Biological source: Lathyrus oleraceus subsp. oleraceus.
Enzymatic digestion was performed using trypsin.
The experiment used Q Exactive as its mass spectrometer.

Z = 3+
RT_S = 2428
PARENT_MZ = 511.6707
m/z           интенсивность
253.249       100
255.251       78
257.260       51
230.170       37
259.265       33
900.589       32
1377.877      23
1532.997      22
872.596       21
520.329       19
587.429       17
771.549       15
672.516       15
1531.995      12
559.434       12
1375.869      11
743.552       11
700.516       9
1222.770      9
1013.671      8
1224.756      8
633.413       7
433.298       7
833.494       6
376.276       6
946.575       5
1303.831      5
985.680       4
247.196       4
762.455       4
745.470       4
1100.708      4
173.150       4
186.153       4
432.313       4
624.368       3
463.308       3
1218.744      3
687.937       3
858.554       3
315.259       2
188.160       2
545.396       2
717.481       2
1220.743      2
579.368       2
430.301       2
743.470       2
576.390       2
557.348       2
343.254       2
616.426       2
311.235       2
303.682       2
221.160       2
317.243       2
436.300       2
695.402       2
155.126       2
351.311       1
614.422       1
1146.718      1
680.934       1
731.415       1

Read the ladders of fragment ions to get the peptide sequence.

A precursor at m/z 511.6707 with charge 3+ means a neutral mass of 1531.990 Da.

y ladder as read from the C-terminus, with water plus a proton (19.018) as the base:
y1 376.276: +357.258 = K(+229.16)
y2 433.298: +57.022 = G
y3 520.329: +87.031 = S
y4 633.413: +113.084 = L/I
y5 762.455: +129.042 = E
y6 833.494: +71.039 = A
y7 946.575: +113.081 = L/I
The gap from the last y ion to the whole peptide (MH+) is 586.42, which corresponds to K(+229.16) with the terminal +229.16

b ions, from the N-terminus, starting at a proton (1.007):
b1 587.429: +586.422 = K(+229.16) with the terminal +229.16
b2 700.516: +113.087 = L/I
b3 771.549: +71.033 = A
b4 900.589: +129.040 = E
b5 1013.671: +113.082 = L/I
b6 1100.708: +87.037 = S
Gap between the last b ion and the whole peptide (MH+, less water): 414.28 = a gap that fits G + K(+229.16) (order open)

The matching peptide is (+229.16)-K(+229.16)LAEISGK(+229.16); 1531.991 Da is its calculated mass. Caveat: nothing in these steps tells L from I.

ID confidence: 99%
Identified fragments: 230.170 = tag ion; 376.276 = y(1); 433.298 = y(2); 520.329 = y(3); 559.434 = a(1); 579.368 = b(7)^2; 587.429 = b(1); 633.413 = y(4); 672.516 = a(2); 700.516 = b(2); 743.552 = a(3); 762.455 = y(5); 771.549 = b(3); 833.494 = y(6); 872.596 = a(4); 900.589 = b(4); 946.575 = y(7); 985.680 = a(5); 1013.671 = b(5); 1100.708 = b(6); 1532.997 = parent